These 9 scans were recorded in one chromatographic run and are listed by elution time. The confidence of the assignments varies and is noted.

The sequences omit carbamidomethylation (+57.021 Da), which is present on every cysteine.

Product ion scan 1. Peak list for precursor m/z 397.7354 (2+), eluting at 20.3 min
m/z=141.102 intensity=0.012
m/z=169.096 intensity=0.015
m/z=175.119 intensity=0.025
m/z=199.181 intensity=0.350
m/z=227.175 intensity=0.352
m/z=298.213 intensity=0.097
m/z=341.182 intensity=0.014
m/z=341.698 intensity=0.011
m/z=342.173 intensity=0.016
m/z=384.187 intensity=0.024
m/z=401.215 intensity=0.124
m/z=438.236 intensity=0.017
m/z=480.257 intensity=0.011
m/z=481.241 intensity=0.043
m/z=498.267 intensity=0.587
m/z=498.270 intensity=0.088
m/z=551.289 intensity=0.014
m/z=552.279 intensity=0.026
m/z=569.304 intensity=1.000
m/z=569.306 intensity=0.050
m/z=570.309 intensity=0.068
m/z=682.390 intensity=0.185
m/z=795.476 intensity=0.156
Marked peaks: none made
Plausible peptides: not identified

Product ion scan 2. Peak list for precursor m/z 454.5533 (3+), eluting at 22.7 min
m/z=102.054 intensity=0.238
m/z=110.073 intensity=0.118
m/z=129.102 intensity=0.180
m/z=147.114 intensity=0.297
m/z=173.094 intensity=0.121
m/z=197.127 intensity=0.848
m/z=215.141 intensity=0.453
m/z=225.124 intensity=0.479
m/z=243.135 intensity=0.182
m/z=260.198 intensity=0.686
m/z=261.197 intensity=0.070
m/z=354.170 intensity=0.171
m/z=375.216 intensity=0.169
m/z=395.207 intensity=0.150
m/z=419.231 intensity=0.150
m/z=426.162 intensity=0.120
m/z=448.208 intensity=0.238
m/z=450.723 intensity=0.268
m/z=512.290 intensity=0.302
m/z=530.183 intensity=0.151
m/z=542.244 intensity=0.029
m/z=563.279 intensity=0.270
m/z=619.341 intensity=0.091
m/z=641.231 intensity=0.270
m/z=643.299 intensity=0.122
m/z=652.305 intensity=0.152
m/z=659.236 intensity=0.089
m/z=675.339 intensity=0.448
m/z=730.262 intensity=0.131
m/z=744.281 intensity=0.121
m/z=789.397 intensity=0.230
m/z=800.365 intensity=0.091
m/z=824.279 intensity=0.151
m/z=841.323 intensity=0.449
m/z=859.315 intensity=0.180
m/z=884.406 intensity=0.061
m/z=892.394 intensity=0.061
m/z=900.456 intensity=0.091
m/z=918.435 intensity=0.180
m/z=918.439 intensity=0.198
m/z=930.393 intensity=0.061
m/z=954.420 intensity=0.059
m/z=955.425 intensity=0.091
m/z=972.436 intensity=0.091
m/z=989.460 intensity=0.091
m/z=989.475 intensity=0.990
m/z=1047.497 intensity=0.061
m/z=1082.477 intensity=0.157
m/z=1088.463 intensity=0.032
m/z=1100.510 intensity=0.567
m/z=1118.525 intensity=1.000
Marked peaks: none made
Plausible peptides: not identified

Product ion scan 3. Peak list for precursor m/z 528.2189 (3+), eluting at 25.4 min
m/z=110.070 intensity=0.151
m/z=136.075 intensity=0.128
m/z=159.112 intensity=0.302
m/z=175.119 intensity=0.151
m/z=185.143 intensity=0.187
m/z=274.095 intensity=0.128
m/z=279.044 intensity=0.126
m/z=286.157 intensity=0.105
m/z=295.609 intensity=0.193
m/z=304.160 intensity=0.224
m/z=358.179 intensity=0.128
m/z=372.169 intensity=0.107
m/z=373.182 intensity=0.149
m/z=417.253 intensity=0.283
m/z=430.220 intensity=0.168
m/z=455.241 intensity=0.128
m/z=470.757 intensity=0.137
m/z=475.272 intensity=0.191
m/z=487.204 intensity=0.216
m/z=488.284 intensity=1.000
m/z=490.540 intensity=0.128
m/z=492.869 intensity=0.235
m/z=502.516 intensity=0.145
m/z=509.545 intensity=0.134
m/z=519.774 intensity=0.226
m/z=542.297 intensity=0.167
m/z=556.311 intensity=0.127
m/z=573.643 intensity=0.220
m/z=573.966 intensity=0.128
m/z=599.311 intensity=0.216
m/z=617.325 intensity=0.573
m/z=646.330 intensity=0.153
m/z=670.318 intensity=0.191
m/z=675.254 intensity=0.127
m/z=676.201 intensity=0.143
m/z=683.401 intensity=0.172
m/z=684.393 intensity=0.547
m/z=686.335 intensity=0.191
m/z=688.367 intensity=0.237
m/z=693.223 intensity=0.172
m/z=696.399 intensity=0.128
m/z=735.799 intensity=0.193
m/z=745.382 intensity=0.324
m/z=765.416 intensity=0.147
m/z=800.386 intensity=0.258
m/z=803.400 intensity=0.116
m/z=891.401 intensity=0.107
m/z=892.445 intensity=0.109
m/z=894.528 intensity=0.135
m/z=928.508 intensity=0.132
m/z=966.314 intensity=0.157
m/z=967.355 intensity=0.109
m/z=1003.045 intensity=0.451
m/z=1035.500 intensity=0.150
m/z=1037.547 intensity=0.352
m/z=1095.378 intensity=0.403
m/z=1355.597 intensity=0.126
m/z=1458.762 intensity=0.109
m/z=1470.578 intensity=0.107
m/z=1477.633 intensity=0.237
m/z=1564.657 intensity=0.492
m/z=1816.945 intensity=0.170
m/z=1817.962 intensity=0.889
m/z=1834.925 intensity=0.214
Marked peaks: none made
Plausible peptides: unknown

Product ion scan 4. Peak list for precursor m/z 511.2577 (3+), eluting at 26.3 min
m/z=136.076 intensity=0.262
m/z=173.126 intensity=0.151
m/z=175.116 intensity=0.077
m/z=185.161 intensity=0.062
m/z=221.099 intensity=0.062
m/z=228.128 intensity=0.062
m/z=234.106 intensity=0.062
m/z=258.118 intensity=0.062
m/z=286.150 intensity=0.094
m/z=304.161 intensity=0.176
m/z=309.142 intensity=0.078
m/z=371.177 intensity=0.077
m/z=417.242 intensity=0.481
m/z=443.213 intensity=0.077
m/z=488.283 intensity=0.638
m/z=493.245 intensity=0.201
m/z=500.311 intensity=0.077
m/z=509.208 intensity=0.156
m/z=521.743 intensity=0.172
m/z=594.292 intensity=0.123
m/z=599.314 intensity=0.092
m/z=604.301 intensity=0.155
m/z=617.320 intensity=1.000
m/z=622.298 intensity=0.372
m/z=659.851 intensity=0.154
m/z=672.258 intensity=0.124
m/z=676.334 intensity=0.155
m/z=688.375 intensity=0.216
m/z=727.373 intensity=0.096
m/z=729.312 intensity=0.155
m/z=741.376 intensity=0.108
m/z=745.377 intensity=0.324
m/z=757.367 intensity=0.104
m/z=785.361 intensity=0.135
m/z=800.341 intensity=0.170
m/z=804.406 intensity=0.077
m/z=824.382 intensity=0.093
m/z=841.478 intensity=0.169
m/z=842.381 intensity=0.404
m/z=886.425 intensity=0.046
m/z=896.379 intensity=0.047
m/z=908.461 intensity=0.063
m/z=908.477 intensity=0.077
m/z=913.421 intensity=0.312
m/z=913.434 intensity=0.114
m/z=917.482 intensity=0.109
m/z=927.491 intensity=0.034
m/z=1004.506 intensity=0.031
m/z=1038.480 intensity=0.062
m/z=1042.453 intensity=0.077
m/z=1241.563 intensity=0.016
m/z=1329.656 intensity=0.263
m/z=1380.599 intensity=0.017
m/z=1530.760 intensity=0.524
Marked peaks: none made
Plausible peptides: not identified

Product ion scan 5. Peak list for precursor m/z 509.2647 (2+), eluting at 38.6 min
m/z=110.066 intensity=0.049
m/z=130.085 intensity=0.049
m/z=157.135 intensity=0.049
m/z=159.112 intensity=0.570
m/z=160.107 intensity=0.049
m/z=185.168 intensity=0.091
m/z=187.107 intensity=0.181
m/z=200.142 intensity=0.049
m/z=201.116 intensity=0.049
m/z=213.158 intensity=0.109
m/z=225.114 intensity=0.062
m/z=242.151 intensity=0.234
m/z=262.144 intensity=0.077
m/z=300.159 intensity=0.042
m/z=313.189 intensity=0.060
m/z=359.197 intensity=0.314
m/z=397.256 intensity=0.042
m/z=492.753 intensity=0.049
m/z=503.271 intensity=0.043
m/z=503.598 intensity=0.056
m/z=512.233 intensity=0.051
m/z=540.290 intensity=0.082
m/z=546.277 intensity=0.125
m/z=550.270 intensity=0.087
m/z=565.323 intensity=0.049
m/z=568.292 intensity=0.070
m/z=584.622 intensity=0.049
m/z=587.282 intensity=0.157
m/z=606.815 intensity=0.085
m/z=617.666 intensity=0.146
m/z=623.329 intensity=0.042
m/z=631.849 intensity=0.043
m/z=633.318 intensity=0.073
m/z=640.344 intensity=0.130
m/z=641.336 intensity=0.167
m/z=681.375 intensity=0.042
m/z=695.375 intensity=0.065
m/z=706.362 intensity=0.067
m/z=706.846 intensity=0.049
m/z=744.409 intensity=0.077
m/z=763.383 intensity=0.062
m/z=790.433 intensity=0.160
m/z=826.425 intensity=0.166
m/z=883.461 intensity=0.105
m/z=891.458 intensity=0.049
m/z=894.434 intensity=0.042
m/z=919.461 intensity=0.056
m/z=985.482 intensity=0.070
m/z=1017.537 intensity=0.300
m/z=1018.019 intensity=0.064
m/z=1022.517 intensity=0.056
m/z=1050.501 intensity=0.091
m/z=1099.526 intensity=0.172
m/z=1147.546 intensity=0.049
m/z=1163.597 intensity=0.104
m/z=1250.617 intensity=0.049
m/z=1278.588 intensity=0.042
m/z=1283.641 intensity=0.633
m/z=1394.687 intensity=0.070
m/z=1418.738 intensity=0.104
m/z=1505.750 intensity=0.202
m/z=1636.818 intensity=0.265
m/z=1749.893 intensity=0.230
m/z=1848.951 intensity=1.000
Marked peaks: none made
Plausible peptides: unidentified

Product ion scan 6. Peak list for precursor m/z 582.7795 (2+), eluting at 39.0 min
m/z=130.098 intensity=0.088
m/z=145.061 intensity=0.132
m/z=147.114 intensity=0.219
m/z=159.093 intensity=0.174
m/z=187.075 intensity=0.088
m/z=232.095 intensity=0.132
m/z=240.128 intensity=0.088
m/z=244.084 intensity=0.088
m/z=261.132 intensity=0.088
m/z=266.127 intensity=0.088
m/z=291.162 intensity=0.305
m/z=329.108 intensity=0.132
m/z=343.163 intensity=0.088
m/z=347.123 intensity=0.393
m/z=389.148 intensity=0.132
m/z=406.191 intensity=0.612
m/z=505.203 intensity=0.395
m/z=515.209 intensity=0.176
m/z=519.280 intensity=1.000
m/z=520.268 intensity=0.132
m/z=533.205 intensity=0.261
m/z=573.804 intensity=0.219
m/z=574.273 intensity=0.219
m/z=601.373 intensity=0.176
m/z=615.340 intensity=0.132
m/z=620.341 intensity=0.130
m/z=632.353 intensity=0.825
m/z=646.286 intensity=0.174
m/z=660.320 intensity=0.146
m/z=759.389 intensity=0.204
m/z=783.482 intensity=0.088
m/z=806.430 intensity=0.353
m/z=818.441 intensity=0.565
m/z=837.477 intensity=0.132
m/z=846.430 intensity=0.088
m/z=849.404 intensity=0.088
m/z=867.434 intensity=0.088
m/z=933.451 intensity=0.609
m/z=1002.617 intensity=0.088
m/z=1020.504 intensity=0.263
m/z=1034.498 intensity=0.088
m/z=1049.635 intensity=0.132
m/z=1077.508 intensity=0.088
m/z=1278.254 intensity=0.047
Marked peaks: none made
Plausible peptides: none found

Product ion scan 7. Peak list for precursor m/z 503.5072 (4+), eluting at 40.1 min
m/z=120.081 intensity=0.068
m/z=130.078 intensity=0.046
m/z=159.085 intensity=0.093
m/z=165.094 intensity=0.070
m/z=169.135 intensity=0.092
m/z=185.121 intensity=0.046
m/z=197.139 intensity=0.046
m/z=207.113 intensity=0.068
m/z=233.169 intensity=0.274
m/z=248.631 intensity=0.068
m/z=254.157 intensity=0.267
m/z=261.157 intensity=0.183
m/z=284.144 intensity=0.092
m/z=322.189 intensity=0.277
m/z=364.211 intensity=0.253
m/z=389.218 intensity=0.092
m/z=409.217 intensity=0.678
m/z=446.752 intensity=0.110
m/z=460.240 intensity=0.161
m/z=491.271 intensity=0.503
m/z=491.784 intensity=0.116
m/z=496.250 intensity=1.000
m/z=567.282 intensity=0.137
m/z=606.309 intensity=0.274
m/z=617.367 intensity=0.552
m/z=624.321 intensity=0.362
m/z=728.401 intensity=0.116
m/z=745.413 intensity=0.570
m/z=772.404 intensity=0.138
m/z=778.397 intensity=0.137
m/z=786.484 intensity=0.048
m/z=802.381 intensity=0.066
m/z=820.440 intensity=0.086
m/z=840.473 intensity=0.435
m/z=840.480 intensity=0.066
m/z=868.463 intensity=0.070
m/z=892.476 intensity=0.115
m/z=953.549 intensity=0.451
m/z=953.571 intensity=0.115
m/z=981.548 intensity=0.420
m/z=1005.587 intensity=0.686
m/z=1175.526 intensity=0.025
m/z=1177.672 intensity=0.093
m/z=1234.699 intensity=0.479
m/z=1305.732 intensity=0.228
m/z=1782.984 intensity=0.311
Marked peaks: none made
Plausible peptides: unknown

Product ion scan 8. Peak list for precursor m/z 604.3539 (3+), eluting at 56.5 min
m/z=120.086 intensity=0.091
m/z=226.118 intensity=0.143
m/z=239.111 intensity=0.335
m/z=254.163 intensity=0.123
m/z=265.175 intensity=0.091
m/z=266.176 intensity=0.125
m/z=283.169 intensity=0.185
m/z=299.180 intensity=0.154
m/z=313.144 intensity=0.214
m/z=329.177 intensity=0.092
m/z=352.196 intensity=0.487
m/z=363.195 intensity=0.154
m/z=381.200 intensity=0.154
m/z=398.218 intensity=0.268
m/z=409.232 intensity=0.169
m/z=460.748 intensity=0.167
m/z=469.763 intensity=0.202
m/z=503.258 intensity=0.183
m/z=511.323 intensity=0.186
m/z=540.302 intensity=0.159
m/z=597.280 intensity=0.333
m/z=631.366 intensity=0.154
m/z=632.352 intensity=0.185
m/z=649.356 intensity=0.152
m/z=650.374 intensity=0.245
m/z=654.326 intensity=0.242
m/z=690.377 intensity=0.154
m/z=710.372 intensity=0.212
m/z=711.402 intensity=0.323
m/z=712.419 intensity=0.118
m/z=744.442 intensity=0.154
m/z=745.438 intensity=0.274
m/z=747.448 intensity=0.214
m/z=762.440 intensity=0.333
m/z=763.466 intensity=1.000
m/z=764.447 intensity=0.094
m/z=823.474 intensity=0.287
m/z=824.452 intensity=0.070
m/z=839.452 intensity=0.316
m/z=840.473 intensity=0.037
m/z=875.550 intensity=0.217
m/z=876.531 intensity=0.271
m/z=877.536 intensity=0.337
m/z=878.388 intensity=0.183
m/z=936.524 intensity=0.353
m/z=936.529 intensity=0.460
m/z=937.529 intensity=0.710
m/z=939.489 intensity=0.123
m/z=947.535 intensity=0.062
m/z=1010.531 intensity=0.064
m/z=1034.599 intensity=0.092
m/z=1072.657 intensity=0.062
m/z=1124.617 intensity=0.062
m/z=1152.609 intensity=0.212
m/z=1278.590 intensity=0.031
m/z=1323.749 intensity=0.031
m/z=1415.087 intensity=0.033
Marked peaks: none made
Plausible peptides: no peptide assigned

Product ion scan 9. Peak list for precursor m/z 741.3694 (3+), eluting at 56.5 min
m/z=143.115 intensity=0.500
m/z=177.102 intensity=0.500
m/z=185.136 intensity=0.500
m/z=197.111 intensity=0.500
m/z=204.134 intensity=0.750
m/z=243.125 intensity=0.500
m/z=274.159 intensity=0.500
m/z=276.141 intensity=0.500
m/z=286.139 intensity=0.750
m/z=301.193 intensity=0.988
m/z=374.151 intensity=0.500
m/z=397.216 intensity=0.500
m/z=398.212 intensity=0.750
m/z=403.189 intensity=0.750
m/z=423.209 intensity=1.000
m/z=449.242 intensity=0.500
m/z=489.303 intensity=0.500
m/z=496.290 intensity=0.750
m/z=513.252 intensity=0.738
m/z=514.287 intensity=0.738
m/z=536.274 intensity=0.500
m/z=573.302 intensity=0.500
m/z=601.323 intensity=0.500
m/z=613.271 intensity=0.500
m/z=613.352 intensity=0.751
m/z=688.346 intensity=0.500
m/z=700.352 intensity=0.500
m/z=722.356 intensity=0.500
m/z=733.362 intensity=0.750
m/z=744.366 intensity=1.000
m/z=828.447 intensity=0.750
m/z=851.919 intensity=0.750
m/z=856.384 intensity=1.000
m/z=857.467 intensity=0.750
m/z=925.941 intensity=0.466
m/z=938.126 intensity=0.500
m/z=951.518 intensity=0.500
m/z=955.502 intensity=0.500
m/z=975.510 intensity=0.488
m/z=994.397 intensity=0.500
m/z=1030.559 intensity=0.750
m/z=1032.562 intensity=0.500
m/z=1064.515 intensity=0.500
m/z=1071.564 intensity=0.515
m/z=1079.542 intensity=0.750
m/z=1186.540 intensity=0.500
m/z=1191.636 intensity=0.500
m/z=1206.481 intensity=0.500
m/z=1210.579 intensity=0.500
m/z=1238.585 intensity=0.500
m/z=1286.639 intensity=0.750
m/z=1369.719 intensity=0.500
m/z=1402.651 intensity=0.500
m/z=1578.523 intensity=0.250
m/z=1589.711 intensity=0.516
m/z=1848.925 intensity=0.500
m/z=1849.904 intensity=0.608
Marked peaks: none made
Plausible peptides: none found

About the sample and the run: The protein sample was treated with trypsin for digestion.